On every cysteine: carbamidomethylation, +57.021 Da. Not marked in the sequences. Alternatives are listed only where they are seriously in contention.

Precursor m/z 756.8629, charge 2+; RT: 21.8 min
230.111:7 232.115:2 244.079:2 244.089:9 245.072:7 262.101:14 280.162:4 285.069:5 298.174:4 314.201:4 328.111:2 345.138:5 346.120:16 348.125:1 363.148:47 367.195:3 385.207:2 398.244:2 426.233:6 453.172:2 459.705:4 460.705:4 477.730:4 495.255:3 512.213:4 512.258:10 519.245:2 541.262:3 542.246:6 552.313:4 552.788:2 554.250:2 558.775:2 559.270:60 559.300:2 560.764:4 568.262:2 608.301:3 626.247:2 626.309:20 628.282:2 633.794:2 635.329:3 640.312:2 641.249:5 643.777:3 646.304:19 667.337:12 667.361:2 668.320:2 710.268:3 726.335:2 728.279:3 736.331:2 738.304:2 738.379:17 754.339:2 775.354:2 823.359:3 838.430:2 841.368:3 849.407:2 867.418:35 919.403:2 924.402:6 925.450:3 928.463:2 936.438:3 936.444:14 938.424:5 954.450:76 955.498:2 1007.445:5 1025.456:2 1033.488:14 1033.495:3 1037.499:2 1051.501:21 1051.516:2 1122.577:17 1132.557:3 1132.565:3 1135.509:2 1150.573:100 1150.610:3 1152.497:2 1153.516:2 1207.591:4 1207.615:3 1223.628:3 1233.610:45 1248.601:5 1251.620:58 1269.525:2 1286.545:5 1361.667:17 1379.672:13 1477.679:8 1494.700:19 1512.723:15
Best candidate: IISTHDAESPVTQD [99%]
Mods: none
Elemental formula: C63H101N17O26
Calculated monoisotopic mass: 1511.7104 Da
Error: +0.6 ppm
Intensity explained: 78%
Bonds covered: 11 of 13
Protein: Superoxide dismutase (CCNA_03672, A0A0H3CDZ7)
Termini: one end was not made by the enzyme
Fragment matches: 262.101 y2, 363.148 y3, 559.270 y5, 646.304 y6, 775.354 y7, 1286.545 y12, 643.777 y12++, 314.201 b3, 552.313 b5, 667.337 b6, 738.379 b7, 867.418 b8, 954.450 b9, 477.730 b9++, 1051.501 b10, 1150.573 b11, 1251.620 b12, 626.309 b12++, 1379.672 b13, 244.089 y2-H2O, 245.072 y2-NH3, 345.138 y3-H2O, 346.120 y3-NH3, 541.262 y5-H2O, 542.246 y5-NH3, 1269.525 y12-NH3, 849.407 b8-H2O, 936.444 b9-H2O, 1033.495 b10-H2O, 1132.565 b11-H2O, 1233.610 b12-H2O, 1361.667 b13-H2O, 1122.577 a11, 1223.628 a12, 1512.723 parent, 230.111 internal TQ, 280.162 internal PVT-H2O, 298.174 internal PVT, 385.207 internal SPVT, 426.233 internal PVTQ, 453.172 internal HDAE

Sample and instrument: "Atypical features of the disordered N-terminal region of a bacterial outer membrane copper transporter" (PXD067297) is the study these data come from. The biological material was derived from Caulobacter vibrioides NA1000. Sample details: strain: NA1000; medium: PYE. The protease here was trypsin. Acquisition was done on timsTOF Pro.